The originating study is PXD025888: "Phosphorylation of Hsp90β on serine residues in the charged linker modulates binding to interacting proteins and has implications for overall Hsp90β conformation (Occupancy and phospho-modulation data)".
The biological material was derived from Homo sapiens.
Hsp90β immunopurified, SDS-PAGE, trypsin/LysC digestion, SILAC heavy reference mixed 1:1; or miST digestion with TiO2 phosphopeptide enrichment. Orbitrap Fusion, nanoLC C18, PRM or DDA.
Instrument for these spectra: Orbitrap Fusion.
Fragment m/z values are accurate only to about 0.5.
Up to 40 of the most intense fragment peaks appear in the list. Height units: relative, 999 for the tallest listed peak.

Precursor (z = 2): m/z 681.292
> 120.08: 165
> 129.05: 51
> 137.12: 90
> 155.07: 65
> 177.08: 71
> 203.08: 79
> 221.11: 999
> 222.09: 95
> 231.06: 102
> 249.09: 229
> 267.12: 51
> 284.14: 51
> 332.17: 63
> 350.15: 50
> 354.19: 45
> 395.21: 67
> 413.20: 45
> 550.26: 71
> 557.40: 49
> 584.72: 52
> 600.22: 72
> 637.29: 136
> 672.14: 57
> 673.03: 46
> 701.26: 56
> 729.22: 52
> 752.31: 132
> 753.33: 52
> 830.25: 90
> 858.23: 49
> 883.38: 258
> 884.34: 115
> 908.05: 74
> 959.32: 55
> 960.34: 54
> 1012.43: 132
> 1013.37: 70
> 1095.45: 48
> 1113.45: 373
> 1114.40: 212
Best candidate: TFTEMDSHEEK[+8.0142] (confidence 99%)
Modified residues: a heavy SILAC label on K11; Intensity explained: 78%; Bond coverage: 9 of 10; Protein: Coatomer subunit delta (ARCN1, P48444); Residues the ladder does not order: T1-F2
Peaks accounted for:
> 120.08: 165 (imm F)
> 129.05: 51 (unknown)
> 137.12: 90 (y1-H2O)
> 155.07: 65 (y1)
> 177.08: 71 (unknown)
> 203.08: 79 (unknown)
> 221.11: 999 (a2)
> 222.09: 95 (unknown)
> 231.06: 102 (b2-H2O)
> 249.09: 229 (b2)
> 267.12: 51 (y2-NH3)
> 284.14: 51 (y2)
> 332.17: 63 (b3-H2O)
> 350.15: 50 (b3)
> 354.19: 45 (unknown)
> 395.21: 67 (y3-H2O)
> 413.20: 45 (y3)
> 550.26: 71 (y4)
> 557.40: 49 (y9++)
> 584.72: 52 (unknown)
> 600.22: 72 (unknown)
> 637.29: 136 (y5)
> 672.14: 57 (unknown)
> 673.03: 46 (unknown)
> 701.26: 56 (unknown)
> 729.22: 52 (unknown)
> 752.31: 132 (y6)
> 753.33: 52 (y6 isotope)
> 830.25: 90 (unknown)
> 858.23: 49 (unknown)
> 883.38: 258 (y7)
> 884.34: 115 (y7 isotope)
> 908.05: 74 (unknown)
> 959.32: 55 (unknown)
> 960.34: 54 (unknown)
> 1012.43: 132 (y8)
> 1013.37: 70 (y8 isotope)
> 1095.45: 48 (y9-H2O)
> 1113.45: 373 (y9)
> 1114.40: 212 (y9 isotope)